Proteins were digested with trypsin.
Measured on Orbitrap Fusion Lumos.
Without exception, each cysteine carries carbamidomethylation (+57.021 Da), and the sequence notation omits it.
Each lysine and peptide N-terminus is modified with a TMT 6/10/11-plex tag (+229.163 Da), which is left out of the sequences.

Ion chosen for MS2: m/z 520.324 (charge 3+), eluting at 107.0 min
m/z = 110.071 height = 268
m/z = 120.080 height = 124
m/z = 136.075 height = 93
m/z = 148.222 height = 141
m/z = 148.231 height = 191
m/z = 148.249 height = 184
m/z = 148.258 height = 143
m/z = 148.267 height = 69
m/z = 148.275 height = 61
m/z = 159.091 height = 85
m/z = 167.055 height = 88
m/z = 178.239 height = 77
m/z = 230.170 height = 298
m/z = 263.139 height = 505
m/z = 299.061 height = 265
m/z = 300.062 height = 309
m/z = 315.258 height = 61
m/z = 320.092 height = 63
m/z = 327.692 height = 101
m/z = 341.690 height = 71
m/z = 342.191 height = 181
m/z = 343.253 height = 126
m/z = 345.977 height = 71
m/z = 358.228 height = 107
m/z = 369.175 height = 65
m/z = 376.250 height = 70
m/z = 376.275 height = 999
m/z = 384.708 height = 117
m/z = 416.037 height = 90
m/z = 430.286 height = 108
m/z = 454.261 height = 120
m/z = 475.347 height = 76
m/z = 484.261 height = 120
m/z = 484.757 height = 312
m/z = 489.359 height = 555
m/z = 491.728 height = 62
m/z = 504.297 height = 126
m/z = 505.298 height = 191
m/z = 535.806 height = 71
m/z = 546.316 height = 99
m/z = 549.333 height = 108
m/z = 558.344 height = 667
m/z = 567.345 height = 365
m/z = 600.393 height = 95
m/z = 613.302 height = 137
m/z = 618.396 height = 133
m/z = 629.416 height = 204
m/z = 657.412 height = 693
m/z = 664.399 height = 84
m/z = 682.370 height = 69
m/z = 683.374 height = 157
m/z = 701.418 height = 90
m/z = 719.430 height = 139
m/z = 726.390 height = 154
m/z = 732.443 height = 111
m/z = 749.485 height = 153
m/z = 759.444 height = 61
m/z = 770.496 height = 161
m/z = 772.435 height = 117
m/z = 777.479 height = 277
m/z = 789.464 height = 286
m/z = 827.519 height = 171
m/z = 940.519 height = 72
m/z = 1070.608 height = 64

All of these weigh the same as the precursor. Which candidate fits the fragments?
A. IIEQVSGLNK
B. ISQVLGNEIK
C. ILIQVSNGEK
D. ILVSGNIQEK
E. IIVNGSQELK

Answer B: ISQVLGNEIK.

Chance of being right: 0.99
Identified fragments: 230.170 -> cleaved tag; 315.258 -> a1; 343.253 -> b1; 376.275 -> y1; 430.286 -> b2; 489.359 -> y2; 558.344 -> b3; 600.393 -> y3-H2O; 618.396 -> y3; 629.416 -> a4; 657.412 -> b4; 732.443 -> y4; 770.496 -> b5; 772.435 -> y5-NH3; 789.464 -> y5; 827.519 -> b6; 1070.608 -> b8
Apparently also in the isolation window: QFITILEATHR, 3+, precursor 519.97. Ions: 484.261 -> y4; 505.298 -> b2; 613.302 -> y5; 719.430 -> b4; 726.390 -> y6; 940.519 -> y8